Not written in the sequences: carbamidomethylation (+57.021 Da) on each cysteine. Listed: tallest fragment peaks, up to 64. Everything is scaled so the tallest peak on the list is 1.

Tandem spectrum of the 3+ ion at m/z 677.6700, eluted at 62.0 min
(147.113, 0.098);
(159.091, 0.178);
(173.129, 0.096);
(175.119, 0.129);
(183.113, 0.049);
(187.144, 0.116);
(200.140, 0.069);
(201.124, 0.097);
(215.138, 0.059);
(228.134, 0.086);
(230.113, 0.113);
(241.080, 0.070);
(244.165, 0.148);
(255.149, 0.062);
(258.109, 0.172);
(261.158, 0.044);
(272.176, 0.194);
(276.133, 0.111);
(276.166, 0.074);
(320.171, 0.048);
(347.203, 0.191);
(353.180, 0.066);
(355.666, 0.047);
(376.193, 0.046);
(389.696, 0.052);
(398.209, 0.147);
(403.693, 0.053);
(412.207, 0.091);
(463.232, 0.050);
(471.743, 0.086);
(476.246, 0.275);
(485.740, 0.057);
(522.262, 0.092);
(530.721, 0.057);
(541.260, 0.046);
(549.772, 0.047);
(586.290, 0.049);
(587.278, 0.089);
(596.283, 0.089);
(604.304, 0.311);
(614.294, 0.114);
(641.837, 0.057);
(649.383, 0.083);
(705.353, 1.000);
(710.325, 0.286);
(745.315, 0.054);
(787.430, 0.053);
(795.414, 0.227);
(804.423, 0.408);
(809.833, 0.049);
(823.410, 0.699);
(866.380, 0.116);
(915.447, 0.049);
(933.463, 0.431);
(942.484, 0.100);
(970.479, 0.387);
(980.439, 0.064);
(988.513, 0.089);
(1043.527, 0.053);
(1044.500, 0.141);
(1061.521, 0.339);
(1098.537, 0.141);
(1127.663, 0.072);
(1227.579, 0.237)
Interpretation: YRFENLFQEVTQEATR
Probability: 0.99
Elemental formula: C90H135N25O29
Calculated mass: 2029.9858 Da
Error: +1.2 ppm
Organism: Psylliodes chrysocephalus
Fragment matches: 173.129 (internal VT-28), 175.119 (y1), 183.113 (internal VT-18), 200.140 (internal NL-28), 201.124 (internal VT), 228.134 (internal NL), 230.113 (y4-17^2), 258.109 (internal QE), 261.158 (internal LF), 276.133 (internal FQ), 276.166 (y2), 320.171 (b2), 347.203 (y3), 353.180 (y6^2), 355.666 (b5^2), 403.693 (b6-17^2), 412.207 (b6^2), 476.246 (y4), 485.740 (b7^2), 522.262 (y9-18^2), 541.260 (b8-17^2), 549.772 (b8^2), 586.290 (y5-18), 587.278 (y5-17), 596.283 (b4), 604.304 (y5), 614.294 (b9^2), 705.353 (y6), 710.325 (b5), 795.414 (a6), 804.423 (y7), 823.410 (b6), 915.447 (y8-18), 933.463 (y8), 942.484 (a7), 970.479 (b7), 1044.500 (y9-17), 1061.521 (y9), 1098.537 (b8), 1227.579 (b9)

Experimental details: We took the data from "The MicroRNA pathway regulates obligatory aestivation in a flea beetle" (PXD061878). Sample from Psylliodes chrysocephalus. Whole bodies of four females pooled, urea/thiourea extraction, chloroform/methanol precipitation, trypsin digestion in RapiGest, C18 StageTip cleanup; nano-LC reversed phase on Q Exactive HF, data-dependent top-10 HCD, label-free quantification in MaxQuant. Sample conditions: material: whole body, adult females (pool of 4). Protease used: trypsin. Fragmentation = HCD.